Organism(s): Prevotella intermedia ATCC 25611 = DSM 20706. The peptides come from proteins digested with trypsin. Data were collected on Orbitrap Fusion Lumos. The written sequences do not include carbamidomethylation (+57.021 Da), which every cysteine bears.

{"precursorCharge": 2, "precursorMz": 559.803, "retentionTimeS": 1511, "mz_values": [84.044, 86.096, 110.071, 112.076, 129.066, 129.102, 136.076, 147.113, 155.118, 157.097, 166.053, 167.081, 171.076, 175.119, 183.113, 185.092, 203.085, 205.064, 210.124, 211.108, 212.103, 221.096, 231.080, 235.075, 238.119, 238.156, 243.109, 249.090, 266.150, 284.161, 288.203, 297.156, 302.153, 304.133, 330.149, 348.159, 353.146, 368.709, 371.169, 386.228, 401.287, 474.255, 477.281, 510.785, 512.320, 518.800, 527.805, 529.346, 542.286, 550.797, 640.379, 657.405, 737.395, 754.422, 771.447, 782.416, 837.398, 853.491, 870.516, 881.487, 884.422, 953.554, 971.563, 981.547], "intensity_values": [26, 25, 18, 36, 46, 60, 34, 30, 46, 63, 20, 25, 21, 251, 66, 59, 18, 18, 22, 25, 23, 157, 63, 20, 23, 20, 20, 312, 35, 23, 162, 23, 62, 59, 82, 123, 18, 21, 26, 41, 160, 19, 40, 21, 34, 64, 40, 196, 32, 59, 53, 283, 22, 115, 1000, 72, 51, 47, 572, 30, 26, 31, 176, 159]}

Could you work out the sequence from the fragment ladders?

The precursor has m/z 559.803 and charge 2+, which gives a neutral mass of 1117.591 Da.

Start at 19.018 (water plus a proton) and follow the y series from the C-terminus:
y1 175.119: +156.101 = R
y2 288.203: +113.084 = L/I
y3 401.287: +113.084 = L/I
y4 529.346: +128.059 = Q
y5 657.405: +128.059 = Q
y6 771.447: +114.042 = N
y7 870.516: +99.069 = V
y8 971.563: +101.047 = T
End of the y ladder to MH+: 147.04 = M(+15.99)

The b ladder begins at 1.007 (a proton) and is read from the N-terminus:
b2 249.090: +248.083 = possibly M(+15.99) + T (order not shown)
b3 348.159: +99.069 = V

This spectrum was matched to M[Oxidation]TVNQQLIR, which has a computed mass of 1117.591 Da. Note that the steps do not separate L from I.

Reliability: 0.99
Fragment assignments: 175.119 y1 +R, 288.203 y2 +I, 401.287 y3 +L, 529.346 y4 +Q, 657.405 y5 +Q, 771.447 y6 +N, 386.228 y6++, 870.516 y7 +V, 971.563 y8 +T, 249.090 b2 +M[Oxidation]T, 348.159 b3 +V, 512.320 y4-NH3, 640.379 y5-NH3, 754.422 y6-NH3, 853.491 y7-NH3, 953.554 y8-H2O, 477.281 y8-H2O++, 185.092 b2-CH4SO, 231.080 b2-H2O, 284.161 b3-CH4SO, 330.149 b3-H2O, 221.096 a2, 527.805 p-CH4SO++, 550.797 p-H2O++, 243.109 int(NQ), 371.169 int(NQQ), 84.044 immonium Q-NH3, 86.096 immonium L/I